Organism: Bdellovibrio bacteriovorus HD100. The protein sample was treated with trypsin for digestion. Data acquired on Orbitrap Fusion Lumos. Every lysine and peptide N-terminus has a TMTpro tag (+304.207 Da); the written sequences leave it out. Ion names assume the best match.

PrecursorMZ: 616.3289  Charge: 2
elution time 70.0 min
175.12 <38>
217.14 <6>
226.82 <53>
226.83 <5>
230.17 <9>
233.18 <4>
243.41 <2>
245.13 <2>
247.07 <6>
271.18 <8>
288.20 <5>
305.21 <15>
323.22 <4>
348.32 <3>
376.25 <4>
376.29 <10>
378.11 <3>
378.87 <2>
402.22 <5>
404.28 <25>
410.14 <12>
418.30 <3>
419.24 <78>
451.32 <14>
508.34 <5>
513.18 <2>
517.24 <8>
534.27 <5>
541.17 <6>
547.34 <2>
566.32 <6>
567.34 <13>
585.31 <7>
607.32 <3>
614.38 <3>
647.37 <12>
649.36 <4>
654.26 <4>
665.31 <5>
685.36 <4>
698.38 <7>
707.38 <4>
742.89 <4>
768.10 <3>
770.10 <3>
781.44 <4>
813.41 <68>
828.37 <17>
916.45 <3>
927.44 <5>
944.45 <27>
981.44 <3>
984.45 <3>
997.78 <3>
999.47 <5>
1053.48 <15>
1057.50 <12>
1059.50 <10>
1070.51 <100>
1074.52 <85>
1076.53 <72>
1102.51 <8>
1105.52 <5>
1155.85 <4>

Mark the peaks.
175.12 y1 | 288.20 y2 | 419.24 y3 | 534.27 y4 | 665.31 y5 | 828.37 y6 | 404.28 b1 | 567.34 b2 | 698.38 b3 | 813.41 b4 | 944.45 b5 | 271.18 y2-NH3 | 402.22 y3-NH3 | 517.24 y4-NH3 | 376.29 a1 | 607.32 precursor-H2O++ | 378.11 internal MDM | 410.14 internal YMD | 541.17 internal YMDM | 305.21 tag ion

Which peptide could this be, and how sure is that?
VYMDMIR
Posterior probability: 99%

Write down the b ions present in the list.
b1, b2, b3, b4 and b5.